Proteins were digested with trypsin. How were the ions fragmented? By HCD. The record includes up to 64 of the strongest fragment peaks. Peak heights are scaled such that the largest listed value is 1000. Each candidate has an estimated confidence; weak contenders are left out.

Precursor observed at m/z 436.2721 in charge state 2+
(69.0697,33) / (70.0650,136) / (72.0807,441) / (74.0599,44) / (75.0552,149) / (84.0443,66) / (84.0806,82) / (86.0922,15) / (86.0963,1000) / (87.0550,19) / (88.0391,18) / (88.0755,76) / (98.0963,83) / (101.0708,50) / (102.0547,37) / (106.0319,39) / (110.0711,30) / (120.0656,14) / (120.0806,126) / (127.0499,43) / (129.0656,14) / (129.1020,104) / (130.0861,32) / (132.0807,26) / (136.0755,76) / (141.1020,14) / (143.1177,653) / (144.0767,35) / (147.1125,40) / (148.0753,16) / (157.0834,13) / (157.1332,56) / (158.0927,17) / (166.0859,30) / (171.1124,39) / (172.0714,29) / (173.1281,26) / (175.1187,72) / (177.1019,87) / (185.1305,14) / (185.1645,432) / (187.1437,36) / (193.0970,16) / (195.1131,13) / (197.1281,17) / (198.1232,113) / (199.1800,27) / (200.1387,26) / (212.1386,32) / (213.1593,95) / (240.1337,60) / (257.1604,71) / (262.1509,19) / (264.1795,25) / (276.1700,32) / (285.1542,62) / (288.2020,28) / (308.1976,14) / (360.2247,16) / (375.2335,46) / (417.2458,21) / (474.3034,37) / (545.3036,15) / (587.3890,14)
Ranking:
1) (cam)-INIVLSR - less likely, 35%
2) (cam)-LNLVLSR - less likely, 35%
3) something else - less likely, 30%
Mass alone cannot separate the I and L versions.
Measured neutral mass: 870.530 Da
Assigned peaks for the leading candidate:
86.0963  imm. L/I
143.1177  a1
72.0807  imm. V
185.1645  internal-IV-28
213.1593  internal-IV
175.1187  y1
257.1604  a2
285.1542  b2
375.2335  y3
171.1124  b1
474.3034  y4
87.0550  imm. N
262.1509  y2
158.0927  y1-17
587.3890  y5